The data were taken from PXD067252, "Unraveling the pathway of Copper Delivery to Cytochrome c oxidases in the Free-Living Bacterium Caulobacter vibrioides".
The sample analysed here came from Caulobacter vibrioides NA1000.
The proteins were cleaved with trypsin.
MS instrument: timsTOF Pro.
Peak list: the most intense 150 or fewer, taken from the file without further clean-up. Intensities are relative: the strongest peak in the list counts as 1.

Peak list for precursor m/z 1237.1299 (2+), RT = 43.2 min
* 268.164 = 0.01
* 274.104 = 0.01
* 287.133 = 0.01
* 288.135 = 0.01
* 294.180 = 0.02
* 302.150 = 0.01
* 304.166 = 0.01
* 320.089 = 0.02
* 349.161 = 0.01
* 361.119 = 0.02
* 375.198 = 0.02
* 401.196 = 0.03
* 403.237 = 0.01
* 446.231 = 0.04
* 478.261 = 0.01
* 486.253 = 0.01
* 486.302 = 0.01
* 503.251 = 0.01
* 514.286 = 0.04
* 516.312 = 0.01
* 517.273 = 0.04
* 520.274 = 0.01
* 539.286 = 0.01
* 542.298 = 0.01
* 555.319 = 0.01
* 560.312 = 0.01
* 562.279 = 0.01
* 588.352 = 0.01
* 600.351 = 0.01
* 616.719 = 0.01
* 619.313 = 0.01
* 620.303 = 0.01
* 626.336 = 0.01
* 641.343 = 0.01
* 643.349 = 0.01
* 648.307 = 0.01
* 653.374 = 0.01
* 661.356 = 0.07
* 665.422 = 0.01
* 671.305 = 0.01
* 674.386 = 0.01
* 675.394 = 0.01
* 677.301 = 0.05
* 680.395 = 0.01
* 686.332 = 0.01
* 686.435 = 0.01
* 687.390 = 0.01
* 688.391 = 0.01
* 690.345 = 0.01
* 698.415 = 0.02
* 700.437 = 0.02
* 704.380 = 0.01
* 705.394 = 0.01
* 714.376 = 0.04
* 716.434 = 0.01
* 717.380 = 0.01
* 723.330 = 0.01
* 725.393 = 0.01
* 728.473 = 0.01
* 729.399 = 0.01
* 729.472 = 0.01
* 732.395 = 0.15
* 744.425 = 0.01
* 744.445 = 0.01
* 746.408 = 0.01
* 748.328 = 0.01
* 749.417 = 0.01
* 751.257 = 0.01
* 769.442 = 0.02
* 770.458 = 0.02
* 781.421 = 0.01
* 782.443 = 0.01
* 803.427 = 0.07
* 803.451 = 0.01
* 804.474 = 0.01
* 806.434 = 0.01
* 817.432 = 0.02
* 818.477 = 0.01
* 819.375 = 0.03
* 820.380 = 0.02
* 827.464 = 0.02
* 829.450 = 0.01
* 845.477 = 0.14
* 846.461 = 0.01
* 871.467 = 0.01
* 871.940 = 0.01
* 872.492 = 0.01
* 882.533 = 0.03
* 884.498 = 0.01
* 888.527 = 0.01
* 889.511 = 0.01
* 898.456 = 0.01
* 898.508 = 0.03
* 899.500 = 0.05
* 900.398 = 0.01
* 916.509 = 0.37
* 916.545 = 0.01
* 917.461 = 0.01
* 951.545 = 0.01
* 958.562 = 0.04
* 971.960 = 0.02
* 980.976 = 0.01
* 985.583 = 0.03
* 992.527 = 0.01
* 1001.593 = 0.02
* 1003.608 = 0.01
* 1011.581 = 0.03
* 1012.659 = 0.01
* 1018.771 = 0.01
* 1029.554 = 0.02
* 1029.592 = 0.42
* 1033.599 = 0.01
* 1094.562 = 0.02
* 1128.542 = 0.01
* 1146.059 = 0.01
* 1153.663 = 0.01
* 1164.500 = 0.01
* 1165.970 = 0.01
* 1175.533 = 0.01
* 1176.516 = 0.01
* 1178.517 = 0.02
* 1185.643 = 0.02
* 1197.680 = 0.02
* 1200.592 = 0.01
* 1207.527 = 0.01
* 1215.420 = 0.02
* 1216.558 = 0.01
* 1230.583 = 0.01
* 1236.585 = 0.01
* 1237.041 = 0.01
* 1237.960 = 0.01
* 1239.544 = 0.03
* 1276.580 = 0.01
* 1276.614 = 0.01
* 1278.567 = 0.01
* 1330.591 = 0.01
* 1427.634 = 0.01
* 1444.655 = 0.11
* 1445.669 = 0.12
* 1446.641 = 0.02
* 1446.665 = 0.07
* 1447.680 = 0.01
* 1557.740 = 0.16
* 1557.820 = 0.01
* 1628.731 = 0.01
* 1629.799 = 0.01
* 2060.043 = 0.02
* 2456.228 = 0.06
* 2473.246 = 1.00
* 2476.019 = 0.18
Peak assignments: 268.164: b3-H2O, 287.133: y2-NH3, 304.166: y2, 375.198: y3, 446.231: y4, 514.286: b5, 517.273: y5, 643.349: b6-H2O, 661.356: b6, 677.301: y6, 714.376: b7-H2O, 732.395: b7, 748.328: y7, 819.375: y8, 820.380: y8 M+1, 827.464: b8-H2O, 845.477: b8, 898.508: b9-H2O, 916.509: b9, 971.960: y19-NH3²⁺, 1011.581: b10-H2O, 1029.592: b10, 1175.533: y11, 1197.680: b12, 1276.580: y12, 1330.591: y13-NH3, 1427.634: y14-NH3, 1444.655: y14, 1445.669: y14 M+1, 1446.665: y14 M+2, 1447.680: y14 M+3, 1557.740: y15, 2473.246: precursor
Sequence: LATEVFALALPATNQNAAC(+57.02)AAAER, very strong
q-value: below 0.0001
Protein: Cyclic di-GMP effector protein PopA (popA, A0A0H3C8I4)
Taxon: Caulobacter vibrioides
Observed mass: 2472.245 Da
Order not fixed by the main ion series: L1-V5, P11-A12, N14-N16, E23-R24